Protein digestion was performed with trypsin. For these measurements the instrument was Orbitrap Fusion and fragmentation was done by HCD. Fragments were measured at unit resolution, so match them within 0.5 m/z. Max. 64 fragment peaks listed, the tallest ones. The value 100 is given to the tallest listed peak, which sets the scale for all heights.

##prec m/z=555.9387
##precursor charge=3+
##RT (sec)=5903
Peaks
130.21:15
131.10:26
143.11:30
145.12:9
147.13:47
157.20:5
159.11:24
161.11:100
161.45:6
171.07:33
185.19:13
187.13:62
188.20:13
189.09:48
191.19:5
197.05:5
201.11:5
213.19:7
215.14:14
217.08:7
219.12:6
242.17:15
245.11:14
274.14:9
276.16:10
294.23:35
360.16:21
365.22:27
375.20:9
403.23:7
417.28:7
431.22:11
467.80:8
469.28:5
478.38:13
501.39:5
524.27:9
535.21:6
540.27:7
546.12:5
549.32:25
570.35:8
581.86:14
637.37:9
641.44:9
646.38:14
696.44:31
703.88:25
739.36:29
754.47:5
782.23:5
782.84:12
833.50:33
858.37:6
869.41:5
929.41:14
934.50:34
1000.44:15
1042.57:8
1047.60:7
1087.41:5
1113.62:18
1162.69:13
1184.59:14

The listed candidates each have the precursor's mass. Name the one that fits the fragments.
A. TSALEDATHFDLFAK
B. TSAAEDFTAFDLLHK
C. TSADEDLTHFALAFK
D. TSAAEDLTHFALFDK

Selected: C, TSADEDLTHFALAFK.

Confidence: firm, 99%
Fragment assignments: 147.13 is y1, 294.23 is y2, 365.22 is y3, 478.38 is y4, 549.32 is y5, 696.44 is y6, 833.50 is y7, 934.50 is y8, 467.80 is y8²⁺, 1047.60 is y9, 524.27 is y9²⁺, 1162.69 is y10, 581.86 is y10²⁺, 646.38 is y11²⁺, 431.22 is y11³⁺, 703.88 is y12²⁺, 739.36 is y13²⁺, 782.84 is y14²⁺, 189.09 is b2, 375.20 is b4, 276.16 is y2-H2O, 637.37 is y11-H2O²⁺, 171.07 is b2-H2O, 242.17 is b3-H2O, 161.11 is a2